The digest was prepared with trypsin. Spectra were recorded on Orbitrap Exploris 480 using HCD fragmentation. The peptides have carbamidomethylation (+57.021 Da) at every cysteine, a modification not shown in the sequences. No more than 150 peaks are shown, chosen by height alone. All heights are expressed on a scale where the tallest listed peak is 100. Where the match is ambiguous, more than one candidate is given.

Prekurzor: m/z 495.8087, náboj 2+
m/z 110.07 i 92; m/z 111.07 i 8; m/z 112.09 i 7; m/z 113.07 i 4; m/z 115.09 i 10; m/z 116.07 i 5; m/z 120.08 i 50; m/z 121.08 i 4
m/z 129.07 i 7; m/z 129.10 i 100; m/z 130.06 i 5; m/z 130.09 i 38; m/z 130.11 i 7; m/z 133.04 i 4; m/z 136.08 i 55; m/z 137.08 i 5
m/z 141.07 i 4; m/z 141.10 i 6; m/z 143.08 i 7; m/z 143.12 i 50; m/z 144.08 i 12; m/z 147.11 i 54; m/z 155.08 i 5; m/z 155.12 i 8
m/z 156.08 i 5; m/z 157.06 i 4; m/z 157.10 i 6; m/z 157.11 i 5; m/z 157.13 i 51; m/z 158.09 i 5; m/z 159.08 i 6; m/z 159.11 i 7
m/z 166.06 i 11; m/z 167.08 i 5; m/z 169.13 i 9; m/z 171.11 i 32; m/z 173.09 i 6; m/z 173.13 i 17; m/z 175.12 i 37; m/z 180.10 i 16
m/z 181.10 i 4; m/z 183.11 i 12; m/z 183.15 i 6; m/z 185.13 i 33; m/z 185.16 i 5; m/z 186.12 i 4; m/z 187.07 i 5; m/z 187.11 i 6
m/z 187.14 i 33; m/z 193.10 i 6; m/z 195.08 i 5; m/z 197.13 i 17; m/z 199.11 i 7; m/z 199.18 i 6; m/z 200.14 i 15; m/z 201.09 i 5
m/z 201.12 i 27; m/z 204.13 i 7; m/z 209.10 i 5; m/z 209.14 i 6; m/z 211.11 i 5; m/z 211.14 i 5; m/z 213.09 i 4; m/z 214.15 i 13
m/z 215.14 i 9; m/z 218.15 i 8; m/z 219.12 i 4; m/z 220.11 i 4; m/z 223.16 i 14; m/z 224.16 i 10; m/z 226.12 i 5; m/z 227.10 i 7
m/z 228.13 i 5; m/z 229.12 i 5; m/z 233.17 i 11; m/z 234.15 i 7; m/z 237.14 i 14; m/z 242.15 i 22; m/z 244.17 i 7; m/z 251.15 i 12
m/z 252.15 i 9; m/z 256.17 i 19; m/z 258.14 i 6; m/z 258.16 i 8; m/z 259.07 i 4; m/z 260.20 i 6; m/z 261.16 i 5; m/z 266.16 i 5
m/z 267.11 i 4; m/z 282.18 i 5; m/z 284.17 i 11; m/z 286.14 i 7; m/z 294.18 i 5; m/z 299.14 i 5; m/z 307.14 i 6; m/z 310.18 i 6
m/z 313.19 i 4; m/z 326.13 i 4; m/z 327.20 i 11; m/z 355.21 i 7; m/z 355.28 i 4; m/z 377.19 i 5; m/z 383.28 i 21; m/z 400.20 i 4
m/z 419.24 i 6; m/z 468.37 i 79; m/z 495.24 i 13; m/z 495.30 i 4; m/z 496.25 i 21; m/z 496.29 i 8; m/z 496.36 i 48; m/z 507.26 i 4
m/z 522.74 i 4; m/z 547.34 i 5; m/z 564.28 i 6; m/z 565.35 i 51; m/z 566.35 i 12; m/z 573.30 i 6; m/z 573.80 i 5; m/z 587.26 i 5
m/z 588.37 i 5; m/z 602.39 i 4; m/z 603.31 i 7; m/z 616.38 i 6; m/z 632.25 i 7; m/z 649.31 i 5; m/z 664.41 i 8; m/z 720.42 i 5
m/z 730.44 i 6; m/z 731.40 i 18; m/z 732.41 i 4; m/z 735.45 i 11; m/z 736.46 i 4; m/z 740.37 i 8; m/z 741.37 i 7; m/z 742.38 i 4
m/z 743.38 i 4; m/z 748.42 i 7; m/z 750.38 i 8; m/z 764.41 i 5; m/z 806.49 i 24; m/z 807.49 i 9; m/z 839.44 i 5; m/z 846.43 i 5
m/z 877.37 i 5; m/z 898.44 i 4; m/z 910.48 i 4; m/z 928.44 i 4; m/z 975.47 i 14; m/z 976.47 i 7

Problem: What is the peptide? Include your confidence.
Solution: ALAAVPLAHK
Reliability: very strong, 99%

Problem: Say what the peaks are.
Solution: 110.07 is immonium H | 111.07 is immonium H iso1 | 129.10 is y1-H2O | 130.09 is y1-NH3 | 130.11 is y1-H2O iso1 | 147.11 is y1 | 157.13 is a2 | 185.13 is b2 | 242.15 is int. AAV | 256.17 is b3 | 266.16 is y2-H2O | 282.18 is int. PLA | 284.17 is y2 | 327.20 is b4 | 355.21 is y3 | 419.24 is int. PLAH | 565.35 is y5 | 566.35 is y5 iso1 | 664.41 is y6 | 735.45 is y7 | 736.46 is y7 iso1 | 806.49 is y8 | 807.49 is y8 iso1

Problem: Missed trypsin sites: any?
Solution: Missed cleavages: none.